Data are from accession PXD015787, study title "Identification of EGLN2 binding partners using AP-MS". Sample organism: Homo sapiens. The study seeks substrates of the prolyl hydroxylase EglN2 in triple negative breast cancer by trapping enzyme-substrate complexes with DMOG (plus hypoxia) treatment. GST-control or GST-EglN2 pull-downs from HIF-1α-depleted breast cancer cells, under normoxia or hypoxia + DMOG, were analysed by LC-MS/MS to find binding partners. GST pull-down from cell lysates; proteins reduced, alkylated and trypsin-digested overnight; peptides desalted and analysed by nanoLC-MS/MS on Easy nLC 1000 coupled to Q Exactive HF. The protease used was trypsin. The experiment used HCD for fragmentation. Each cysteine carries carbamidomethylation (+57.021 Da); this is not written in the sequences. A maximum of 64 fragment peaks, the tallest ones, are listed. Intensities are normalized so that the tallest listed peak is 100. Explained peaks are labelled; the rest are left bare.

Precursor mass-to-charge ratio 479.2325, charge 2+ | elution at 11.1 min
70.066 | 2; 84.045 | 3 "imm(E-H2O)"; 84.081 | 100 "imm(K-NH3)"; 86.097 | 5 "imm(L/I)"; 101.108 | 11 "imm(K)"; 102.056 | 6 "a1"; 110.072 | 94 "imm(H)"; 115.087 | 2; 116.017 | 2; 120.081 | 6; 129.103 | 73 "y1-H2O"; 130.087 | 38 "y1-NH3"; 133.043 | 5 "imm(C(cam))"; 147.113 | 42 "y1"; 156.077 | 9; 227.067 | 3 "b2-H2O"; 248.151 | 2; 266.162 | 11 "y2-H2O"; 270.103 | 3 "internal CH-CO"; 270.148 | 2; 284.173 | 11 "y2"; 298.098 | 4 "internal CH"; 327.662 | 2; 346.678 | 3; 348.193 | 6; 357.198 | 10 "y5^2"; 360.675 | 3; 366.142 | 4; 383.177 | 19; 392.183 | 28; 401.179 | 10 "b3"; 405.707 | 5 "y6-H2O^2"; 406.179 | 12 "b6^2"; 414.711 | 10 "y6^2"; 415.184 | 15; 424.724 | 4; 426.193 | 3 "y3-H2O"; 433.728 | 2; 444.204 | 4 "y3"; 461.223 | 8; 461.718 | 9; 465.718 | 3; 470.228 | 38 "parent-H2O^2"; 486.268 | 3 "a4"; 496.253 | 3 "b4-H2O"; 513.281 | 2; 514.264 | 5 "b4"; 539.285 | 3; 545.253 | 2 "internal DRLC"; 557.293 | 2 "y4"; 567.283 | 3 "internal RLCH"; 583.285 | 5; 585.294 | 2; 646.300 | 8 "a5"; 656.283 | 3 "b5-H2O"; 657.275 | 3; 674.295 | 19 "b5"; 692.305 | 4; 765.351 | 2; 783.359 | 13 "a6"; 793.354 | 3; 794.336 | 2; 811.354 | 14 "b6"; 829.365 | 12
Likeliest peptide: EDRLCHK [very high]
Backbone bonds with an ion: 6 of 6; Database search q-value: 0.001; From protein: Glutathione S-transferase class-mu 26 kDa isozyme (P08515); Protein positions: 134-140; Organism: Schistosoma japonicum; Order not fixed by the main ion series: none